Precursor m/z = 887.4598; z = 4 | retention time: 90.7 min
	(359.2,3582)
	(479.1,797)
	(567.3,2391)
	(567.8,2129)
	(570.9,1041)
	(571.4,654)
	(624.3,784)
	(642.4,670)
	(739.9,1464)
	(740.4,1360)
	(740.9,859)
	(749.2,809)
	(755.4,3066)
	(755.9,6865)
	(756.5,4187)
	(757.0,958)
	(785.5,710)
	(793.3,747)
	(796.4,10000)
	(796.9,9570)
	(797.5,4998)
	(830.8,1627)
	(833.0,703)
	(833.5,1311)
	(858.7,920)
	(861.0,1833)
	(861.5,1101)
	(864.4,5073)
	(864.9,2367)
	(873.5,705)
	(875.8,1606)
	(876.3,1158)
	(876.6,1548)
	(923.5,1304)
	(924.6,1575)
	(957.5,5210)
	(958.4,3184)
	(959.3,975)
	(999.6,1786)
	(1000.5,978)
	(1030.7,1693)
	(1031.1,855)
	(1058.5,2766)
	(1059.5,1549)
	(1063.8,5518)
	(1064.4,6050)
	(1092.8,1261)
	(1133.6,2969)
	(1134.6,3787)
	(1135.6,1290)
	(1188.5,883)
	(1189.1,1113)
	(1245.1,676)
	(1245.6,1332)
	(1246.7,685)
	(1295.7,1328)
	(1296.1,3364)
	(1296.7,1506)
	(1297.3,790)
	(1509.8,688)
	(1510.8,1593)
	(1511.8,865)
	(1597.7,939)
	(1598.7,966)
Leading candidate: [TMTpro]-MQHLNPDPQLIPEQITTDITPEC[Carbamidomethyl]LVSPR, probability 90%
Chemical formula: C148[13C]7H253N39[15N]2O49S2; Monoisotopic mass: 3545.8183 Da; Precursor mass error: -2.3 ppm; Intensity explained: 26%; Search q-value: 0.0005; From protein: Fermitin family homolog 2 (FERMT2, Q96AC1); Protein positions: 498-525; Measured neutral mass: 3545.810 Da
Fragment matches:
	(359.2,3582) y3
	(479.1,797) y8++
	(567.3,2391) n/a
	(567.8,2129) n/a
	(570.9,1041) b7++
	(571.4,654) y5
	(624.3,784) n/a
	(642.4,670) n/a
	(739.9,1464) b10++
	(740.4,1360) n/a
	(740.9,859) n/a
	(749.2,809) n/a
	(755.4,3066) n/a
	(755.9,6865) n/a
	(756.5,4187) n/a
	(757.0,958) n/a
	(785.5,710) n/a
	(793.3,747) n/a
	(796.4,10000) b11++ or b4-H2O
	(796.9,9570) n/a
	(797.5,4998) n/a
	(830.8,1627) n/a
	(833.0,703) n/a
	(833.5,1311) n/a
	(858.7,920) n/a
	(861.0,1833) n/a
	(861.5,1101) n/a
	(864.4,5073) n/a
	(864.9,2367) n/a
	(873.5,705) n/a
	(875.8,1606) n/a
	(876.3,1158) n/a
	(876.6,1548) n/a
	(923.5,1304) n/a
	(924.6,1575) n/a
	(957.5,5210) y8
	(958.4,3184) y8 isotope
	(959.3,975) n/a
	(999.6,1786) n/a
	(1000.5,978) n/a
	(1030.7,1693) n/a
	(1031.1,855) n/a
	(1058.5,2766) y9
	(1059.5,1549) y9 isotope
	(1063.8,5518) n/a
	(1064.4,6050) n/a
	(1092.8,1261) n/a
	(1133.6,2969) n/a
	(1134.6,3787) n/a
	(1135.6,1290) n/a
	(1188.5,883) n/a
	(1189.1,1113) b18++
	(1245.1,676) n/a
	(1245.6,1332) b19++
	(1246.7,685) n/a
	(1295.7,1328) n/a
	(1296.1,3364) b20++
	(1296.7,1506) n/a
	(1297.3,790) n/a
	(1509.8,688) n/a
	(1510.8,1593) n/a
	(1511.8,865) n/a
	(1597.7,939) n/a
	(1598.7,966) n/a

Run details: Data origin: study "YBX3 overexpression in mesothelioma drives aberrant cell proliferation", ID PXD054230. Source organism: Homo sapiens. Experimental condition: material: cultured cells; mixed conditions: mesothelioma patient-derived cell lines 7T, 8T, 13T and healthy primary control cells. Digestion protease: trypsin. Instrument = Orbitrap Fusion Lumos; fragmentation = CID. Low-resolution MS/MS; allow 0.5 m/z on fragment masses.